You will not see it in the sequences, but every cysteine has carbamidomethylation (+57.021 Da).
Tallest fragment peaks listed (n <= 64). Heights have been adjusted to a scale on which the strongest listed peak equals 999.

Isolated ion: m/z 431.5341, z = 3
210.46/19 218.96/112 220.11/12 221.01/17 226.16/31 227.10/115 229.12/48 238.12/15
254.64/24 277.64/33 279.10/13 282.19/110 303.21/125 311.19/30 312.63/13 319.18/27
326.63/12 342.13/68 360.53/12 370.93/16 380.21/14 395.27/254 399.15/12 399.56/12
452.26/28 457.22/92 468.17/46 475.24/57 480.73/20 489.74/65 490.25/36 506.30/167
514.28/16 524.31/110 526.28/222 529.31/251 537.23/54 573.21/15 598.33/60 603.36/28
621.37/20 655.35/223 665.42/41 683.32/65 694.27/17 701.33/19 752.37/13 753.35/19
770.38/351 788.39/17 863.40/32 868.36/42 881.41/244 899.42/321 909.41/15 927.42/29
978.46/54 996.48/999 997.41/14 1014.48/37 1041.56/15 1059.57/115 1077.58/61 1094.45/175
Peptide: VVPEDGS[+79.9663]PEKR
Conf.: 0.99
Formula: C51H86N15O22P | Precursor error: -0.4 ppm | Bonds covered: 4 of 10 | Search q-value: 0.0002 | Protein: A-kinase anchor protein 17A (AKAP17A, Q02040) | Protein positions: 531-541 | Protein's organism: Homo sapiens | Residues whose order the peaks leave open: P3-E4, D5-S7, P8-E9, K10-R11
Fragment assignments:
| m/z | ion |
|---|---|
| 996.48 | y9-H3PO4 |
| 770.38 | y7-H3PO4 |
| 899.42 | y8-H3PO4 |
| 529.31 | y4 |
| 655.35 | y6-H3PO4 |
| 1094.45 | y9 |
| 303.21 | y2 |
| 227.10 | PE internal |
| 342.13 | PED internal |
| 598.33 | y5-H3PO4 |
| 868.36 | y7 |
| 399.15 | PEDG internal |

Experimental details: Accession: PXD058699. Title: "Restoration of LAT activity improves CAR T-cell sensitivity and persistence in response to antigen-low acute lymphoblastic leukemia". Taxonomy: Homo sapiens. For digestion, trypsin was used. Acquired on Q Exactive HF-X. Peaks come from MaxQuant's processed lists, in which most multiply charged fragments are given as 1+.